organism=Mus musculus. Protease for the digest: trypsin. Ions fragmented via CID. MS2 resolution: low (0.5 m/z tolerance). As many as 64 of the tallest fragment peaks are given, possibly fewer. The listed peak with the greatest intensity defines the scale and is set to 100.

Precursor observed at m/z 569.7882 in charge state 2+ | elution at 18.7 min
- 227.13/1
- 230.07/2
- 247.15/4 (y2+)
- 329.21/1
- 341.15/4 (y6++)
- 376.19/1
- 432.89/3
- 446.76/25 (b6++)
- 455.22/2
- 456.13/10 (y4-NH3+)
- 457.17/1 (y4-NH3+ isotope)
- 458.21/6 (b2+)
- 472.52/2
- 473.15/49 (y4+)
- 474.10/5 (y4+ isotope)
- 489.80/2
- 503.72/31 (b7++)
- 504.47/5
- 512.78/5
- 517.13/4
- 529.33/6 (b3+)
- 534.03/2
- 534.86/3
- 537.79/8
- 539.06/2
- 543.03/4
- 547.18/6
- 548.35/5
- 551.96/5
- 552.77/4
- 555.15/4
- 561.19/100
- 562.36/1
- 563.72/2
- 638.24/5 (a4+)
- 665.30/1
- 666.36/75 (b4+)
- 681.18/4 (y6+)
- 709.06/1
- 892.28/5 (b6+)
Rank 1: [+229.1629]-VEAHPENN (confidence 0.99)
Explained intensity: 57%
From protein: Phospholipid phosphatase-related protein type 4 (Plppr4, Q7TME0)
Location: 625-632
Protein's organism: Mus musculus
Precursor neutral mass: 1137.562 Da
Peptide ends: one end was not made by the enzyme
Order not fixed by the main ion series: V1-E2, P5-E6